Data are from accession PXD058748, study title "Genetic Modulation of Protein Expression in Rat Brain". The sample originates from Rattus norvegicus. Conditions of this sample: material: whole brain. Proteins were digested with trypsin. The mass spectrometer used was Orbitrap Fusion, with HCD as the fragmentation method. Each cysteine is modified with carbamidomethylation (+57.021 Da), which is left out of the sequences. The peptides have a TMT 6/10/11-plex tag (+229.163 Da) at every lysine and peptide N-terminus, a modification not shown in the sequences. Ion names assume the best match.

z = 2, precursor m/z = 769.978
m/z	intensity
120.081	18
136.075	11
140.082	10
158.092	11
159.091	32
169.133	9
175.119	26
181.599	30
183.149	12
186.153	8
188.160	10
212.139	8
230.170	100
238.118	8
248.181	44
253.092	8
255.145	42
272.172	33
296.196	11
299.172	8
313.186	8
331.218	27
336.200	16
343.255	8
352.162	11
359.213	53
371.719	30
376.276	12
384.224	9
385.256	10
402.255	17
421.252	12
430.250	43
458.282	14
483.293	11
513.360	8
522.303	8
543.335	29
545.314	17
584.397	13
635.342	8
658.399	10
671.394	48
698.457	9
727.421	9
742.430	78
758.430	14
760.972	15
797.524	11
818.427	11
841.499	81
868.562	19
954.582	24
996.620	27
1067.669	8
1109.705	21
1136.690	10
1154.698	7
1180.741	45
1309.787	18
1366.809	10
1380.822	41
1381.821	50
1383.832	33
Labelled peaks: y1 +R (175.119), y2 +P (272.172), y3 +L (385.256), y6 +ILS (698.457), y7 +V (797.524), y8 +A (868.562), y9 +Q (996.620), y10 +L (1109.705), y11 +A (1180.741), b1 +E (359.213), b2 +A (430.250), b3 +L (543.335), b4 +Q (671.394), b5 +A (742.430), b6 +V (841.499), b7 +I (954.582), b8 +L (1067.669), b9 +S (1154.698), y1-NH3 (158.092), y2-NH3 (255.145), b9-H2O (1136.690), a1 (331.218), a2 (402.255), precursor-H2O++ (760.972), int. QAV (299.172), int. ALQ (313.186), int. ALQA (384.224), cleaved tag (230.170)
Interpretation: EALQAVILSLPR, probability 99%
Chemical formula: C67[13C]4H124N17[15N]O19
Theoretical neutral mass: 1537.9395 Da
From protein: IQ motif and SEC7 domain-containing protein 3 (Iqsec3, Q76M68)
Protein's organism: Rattus norvegicus
Observed mass: 1537.941 Da
Order not fixed by the main ion series: none